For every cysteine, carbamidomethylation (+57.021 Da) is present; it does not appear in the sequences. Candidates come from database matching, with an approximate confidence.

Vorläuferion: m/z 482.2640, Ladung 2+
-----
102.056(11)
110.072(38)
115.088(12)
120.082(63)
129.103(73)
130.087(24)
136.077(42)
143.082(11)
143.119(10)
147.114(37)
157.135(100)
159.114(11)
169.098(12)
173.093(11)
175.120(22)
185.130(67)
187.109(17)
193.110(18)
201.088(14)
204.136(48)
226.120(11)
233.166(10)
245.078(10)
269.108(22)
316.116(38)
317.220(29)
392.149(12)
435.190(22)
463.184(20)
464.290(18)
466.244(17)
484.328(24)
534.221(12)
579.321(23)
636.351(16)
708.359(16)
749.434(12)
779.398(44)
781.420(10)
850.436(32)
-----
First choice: LAAEDFIGK 99%
Molecular formula: C44H70N10O14
Theoretical neutral mass: 962.5073 Da
Mass error: +6.4 ppm
Intensity explained: 70%
Bonds covered: 8 of 8
Protein's organism: Candida albicans
Neutral mass: 962.513 Da
Fragment annotation:
| m/z | ion |
|---|---|
| 147.114 | y1 |
| 204.136 | y2 |
| 317.220 | y3 |
| 464.290 | y4 |
| 579.321 | y5 |
| 708.359 | y6 |
| 779.398 | y7 |
| 850.436 | y8 |
| 185.130 | b2 |
| 129.103 | y1-H2O |
| 130.087 | y1-NH3 |
| 187.109 | y2-NH3 |
| 157.135 | a2 |
| 115.088 | AA-CO internal |
| 143.082 | AA internal |
| 173.093 | AE-CO internal |
| 201.088 | AE internal |
| 245.078 | ED internal |
| 316.116 | AED internal |
| 392.149 | EDF internal |
| 463.184 | AEDF internal |
| 102.056 | immonium E |
| 120.082 | immonium F |

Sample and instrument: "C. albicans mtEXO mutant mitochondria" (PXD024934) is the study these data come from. The biological source of the sample is Candida albicans. The sample: material: isolated mitochondria; extract: FASP trypsin digest. Proteins were proteolysed with trypsin. Acquired on LTQ Orbitrap Elite with HCD.